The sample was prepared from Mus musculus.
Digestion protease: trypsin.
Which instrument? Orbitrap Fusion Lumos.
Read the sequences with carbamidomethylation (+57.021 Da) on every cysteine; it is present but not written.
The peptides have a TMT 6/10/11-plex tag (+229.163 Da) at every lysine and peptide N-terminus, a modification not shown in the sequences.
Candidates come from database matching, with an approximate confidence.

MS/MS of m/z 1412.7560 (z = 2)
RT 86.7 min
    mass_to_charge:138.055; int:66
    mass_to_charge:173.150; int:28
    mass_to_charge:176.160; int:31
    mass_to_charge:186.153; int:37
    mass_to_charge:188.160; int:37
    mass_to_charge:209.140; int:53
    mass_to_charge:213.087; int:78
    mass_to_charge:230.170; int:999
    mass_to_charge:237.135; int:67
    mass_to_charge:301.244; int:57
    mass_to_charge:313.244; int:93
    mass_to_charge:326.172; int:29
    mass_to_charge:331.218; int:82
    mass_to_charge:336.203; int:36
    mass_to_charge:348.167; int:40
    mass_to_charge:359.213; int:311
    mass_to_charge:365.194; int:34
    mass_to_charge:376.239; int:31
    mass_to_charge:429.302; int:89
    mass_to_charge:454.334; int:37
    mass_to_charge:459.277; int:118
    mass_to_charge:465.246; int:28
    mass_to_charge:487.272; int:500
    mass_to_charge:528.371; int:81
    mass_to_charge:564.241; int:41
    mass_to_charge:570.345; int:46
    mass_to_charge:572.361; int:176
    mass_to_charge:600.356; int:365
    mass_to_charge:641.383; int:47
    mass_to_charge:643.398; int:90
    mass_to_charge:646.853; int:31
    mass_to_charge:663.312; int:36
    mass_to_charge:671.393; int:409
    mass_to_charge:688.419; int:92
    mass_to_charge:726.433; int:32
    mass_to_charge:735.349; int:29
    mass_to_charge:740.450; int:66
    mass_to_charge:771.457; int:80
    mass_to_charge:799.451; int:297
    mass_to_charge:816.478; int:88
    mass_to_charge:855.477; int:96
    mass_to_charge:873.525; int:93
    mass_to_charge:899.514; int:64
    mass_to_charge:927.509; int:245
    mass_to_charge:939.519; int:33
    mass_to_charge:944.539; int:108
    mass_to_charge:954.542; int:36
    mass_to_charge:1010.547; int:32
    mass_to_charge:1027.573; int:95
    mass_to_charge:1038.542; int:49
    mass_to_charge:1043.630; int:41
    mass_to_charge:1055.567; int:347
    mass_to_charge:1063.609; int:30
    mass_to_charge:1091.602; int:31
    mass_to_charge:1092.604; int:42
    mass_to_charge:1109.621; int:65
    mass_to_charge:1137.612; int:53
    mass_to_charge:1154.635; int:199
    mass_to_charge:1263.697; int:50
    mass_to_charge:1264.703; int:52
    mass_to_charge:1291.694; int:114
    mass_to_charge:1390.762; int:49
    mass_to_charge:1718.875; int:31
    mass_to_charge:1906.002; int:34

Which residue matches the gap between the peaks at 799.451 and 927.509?
The gap amounts to 128.058; the matching residue is glutamine (Q) at residue mass 128.059.

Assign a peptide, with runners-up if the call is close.
EQLAQQQVHVEM(ox)DVAKPDLTA - high

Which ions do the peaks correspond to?
209.140 is VH-CO internal | 213.087 is PD internal | 230.170 is whole tag | 237.135 is VH internal | 326.172 is PDL internal | 331.218 is a1 | 336.203 is VHV internal | 359.213 is b1 | 365.194 is QVH internal | 429.302 is AK internal | 459.277 is a2 | 465.246 is VHVE internal | 487.272 is b2 | 528.371 is VAK internal | 570.345 is KPD internal | 572.361 is a3 | 600.356 is b3 | 641.383 is AKPD internal | 643.398 is a4 | 671.393 is b4 | 771.457 is a5 | 799.451 is b5 | 873.525 is y6 | 899.514 is a6 | 927.509 is b6 | 1027.573 is a7 | 1038.542 is b7-NH3 | 1043.630 is y8 | 1055.567 is b7 | 1137.612 is b8-NH3 | 1154.635 is b8 | 1263.697 is a9 | 1264.703 is a9 13C | 1291.694 is b9 | 1390.762 is b10

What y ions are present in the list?
y6 and y8.

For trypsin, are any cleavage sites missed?
It has none.

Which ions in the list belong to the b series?
b1, b2, b3, b4, b5, b6, b7, b8, b9 and b10.